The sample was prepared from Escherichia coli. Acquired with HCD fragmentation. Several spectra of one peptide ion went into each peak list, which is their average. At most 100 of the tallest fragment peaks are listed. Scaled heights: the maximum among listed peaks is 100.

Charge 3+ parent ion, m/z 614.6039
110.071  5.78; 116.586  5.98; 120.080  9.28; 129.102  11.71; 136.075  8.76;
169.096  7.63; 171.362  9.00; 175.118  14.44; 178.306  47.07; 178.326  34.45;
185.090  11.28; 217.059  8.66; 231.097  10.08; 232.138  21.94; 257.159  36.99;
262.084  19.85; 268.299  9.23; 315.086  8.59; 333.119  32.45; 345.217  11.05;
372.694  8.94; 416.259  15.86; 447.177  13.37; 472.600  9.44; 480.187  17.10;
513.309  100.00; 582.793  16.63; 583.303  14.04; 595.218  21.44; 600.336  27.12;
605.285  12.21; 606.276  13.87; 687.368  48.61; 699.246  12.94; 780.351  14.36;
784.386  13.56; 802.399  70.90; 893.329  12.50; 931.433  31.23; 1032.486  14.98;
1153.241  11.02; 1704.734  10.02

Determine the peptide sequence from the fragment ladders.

Precursor (3+) at m/z 614.6039: neutral mass 1840.790 Da.

y ions: C-terminus first, starting mass water plus a proton (19.018):
y1 175.118: +156.100 = R
y2 232.138: +57.020 = G
y3 345.217: +113.079 = L/I
y4 416.259: +71.042 = A
y5 513.309: +97.050 = P
y6 600.336: +87.027 = S
y7 687.368: +87.032 = S
y8 802.399: +115.031 = D
y9 931.433: +129.034 = E
y10 1032.486: +101.053 = T
From the final y ion to the whole peptide (MH+): 809.31 = an unassigned stretch

Take a proton (1.007) as the start and read the b series from the N-terminus:
b2 262.084: +261.077 = maybe M(+15.99) + N; order not shown
b3 333.119: +71.035 = A
b4 480.187: +147.068 = F
b5 595.218: +115.031 = D

Across the two ladders, b 595.218 to the complement of y 1032.486: 215.10 = maybe N + T, or Q + S; order not shown

Together the steps give [gap 261.077]AFD[gap 215.10]TEDSSPALGR, with each open stretch written as its mass. L is written for L/I.

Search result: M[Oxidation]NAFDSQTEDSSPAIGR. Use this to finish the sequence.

The gap of 261.077 is M[Oxidation]N, calculated 261.078.
The gap of 215.10 is SQ, calculated 215.091.
Its calculated mass is 1840.790 Da, and the precursor gives 1840.790.

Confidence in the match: near certain
Fragment ions:
immonium F 120.080
int. PA 169.096
y1 175.118
int. SP 185.090
int. TE 231.097
y2 232.138
y5++ 257.159
b2 262.084
b3 333.119
y3 345.217
y4 416.259
b4 480.187
y5 513.309
y6-NH3 583.303
b5 595.218
y6 600.336
y7 687.368
y8-H2O 784.386
y8 802.399
b8-H2O 893.329
y9 931.433
y10 1032.486